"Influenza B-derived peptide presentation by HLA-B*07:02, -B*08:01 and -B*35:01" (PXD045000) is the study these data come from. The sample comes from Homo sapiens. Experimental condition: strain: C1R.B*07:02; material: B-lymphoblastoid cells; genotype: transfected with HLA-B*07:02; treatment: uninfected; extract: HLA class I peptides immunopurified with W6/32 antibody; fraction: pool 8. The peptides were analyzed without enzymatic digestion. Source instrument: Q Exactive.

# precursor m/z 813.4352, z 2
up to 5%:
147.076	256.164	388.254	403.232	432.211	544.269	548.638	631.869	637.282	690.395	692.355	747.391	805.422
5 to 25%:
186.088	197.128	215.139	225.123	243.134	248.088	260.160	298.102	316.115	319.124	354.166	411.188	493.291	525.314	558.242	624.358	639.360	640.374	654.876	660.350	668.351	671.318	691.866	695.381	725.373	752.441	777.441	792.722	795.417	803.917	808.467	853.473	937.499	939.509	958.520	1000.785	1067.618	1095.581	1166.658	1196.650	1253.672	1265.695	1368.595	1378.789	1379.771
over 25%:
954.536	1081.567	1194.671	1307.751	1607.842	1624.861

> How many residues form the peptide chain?
15 residues.

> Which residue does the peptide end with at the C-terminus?
Aspartate [D].

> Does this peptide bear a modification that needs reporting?
The answer is no.

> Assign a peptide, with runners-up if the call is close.
VGVFQHGKVEIIAND
Est. probability: 0.99
Alternative assignments: none

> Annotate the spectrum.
{"248.088": "y2", "319.124": "y3", "432.211": "y4", "958.520": "y9", "1095.581": "y10", "256.164": "b3", "403.232": "b4", "668.351": "b6", "725.373": "b7", "853.473": "b8", "1081.567": "b10", "1194.671": "b11", "1307.751": "b12", "1378.789": "b13"}

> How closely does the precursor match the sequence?
Compared with the calculated m/z (813.4359), the error amounts to -0.9 ppm.

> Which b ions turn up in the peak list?
b3, b4, b6, b7, b8, b10, b11, b12 and b13.

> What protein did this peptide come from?
Heat shock-related 70 kDa protein 2 (HSPA2, P54652), residues 19 to 33; it is shared, with other genes numbering 3.

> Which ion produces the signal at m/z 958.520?
The signal at m/z 958.520 is annotated y9: the last 9 residues (GKVEIIAND), charge 1+.